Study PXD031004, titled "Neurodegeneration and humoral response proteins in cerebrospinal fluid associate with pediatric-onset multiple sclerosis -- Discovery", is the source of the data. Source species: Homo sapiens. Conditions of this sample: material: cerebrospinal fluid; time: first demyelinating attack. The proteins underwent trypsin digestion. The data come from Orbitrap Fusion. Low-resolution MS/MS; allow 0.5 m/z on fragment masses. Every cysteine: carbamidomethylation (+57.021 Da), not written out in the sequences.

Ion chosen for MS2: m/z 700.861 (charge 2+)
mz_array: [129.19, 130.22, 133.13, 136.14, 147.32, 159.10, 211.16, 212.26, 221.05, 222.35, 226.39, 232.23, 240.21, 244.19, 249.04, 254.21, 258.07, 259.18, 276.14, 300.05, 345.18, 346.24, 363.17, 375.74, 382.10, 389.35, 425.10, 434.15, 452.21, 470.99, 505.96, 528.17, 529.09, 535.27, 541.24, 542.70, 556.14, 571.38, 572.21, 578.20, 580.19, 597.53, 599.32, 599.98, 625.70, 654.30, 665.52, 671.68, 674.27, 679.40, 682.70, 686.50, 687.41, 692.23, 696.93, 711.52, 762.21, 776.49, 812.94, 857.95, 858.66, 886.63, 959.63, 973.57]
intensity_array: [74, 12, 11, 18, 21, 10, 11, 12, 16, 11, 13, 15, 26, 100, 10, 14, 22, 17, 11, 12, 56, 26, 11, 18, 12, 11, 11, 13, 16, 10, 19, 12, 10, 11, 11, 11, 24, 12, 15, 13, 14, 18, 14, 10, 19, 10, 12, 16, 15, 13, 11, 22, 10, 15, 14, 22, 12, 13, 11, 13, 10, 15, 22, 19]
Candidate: EKGLSAEPGWQAK
Confidence: 0.90
Modified residues: none
Formula: C62H97N17O20
Monoisotopic mass: 1399.7096 Da
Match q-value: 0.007
Source protein: Chromogranin-A (CHGA, P10645)
Measured neutral mass: 1399.707 Da
Order not fixed by the main ion series: E1-K2, G3-L4, A6-E7, P8-A12
Peak annotations: 129.19: y1-H2O | 147.32: y1 | 159.10: immonium W | 240.21: b2-H2O | 258.07: b2 | 571.38: y5-H2O | 686.50: y6 | 687.41: y6 iso1 | 692.23: p-H2O²⁺ | 886.63: y8 | 973.57: y9